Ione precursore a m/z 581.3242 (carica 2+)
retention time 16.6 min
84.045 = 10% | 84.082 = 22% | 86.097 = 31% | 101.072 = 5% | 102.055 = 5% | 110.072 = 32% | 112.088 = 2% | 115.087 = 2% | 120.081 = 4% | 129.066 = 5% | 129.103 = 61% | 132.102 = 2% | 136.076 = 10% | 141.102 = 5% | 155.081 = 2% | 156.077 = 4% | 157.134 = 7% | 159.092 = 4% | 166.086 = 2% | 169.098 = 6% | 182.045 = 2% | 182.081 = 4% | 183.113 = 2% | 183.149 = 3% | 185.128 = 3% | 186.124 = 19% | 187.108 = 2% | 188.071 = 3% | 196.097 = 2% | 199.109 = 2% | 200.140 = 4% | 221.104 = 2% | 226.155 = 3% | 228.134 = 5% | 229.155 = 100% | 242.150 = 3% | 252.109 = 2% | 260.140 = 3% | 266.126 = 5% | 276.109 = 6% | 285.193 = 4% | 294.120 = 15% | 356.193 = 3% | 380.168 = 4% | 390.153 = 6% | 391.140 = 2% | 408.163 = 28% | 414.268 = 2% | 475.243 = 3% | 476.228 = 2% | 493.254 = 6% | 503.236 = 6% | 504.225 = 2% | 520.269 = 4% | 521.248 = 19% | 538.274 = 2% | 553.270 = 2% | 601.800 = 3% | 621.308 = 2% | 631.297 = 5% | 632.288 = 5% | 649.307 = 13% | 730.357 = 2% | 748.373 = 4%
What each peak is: 84.05 [immonium Q-NH3], 84.08 [immonium K-NH3], 86.10 [immonium L/I], 101.07 [immonium Q], 110.07 [immonium H], 129.07 [a1], 132.10 [y1], 186.12 [int. GK], 200.14 [int. NI-CO], 226.16 [int. KP], 228.13 [int. NI], 229.16 [y2], 242.15 [int. IQ], 252.11 [int. HN], 266.13 [a2], 276.11 [b2-H2O], 285.19 [int. VGK], 294.12 [b2], 356.19 [int. NIQ], 380.17 [a3], 390.15 [b3-H2O], 391.14 [b3-NH3], 408.16 [b3], 414.27 [y4], 493.25 [a4], 503.24 [b4-H2O], 504.23 [b4-NH3], 521.25 [b4], 621.31 [a5], 631.30 [b5-H2O], 649.31 [b5], 730.36 [b6-H2O], 748.37 [b6]
Sequence: [+27.9949]-QHNIQVGKPL
Assignment confidence: fairly high
Alternative assignments: nothing close
PTMs: formylation on the N-terminus | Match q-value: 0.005 | From protein: Putative Vitamin B12 transporter BtuB (NITMOv2_1830, A0A0K2GBC1) | Residues: 359-368 | Observed mass: 1160.634 Da | Order taken from the database: Q1-H2, G7-K8

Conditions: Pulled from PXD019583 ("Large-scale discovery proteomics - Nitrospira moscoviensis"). Sample organism: Nitrospira moscoviensis. Conditions of this sample: strain: M-1; genome: NZ_CP011801.1; material: cells; medium: NOB mineral salts medium with nitrite; setting: membrane bioreactor, steady state; extract: membrane protein fraction (DDM solubilised). The enzyme used for digestion was chymotrypsin. Instrument used: Q Exactive.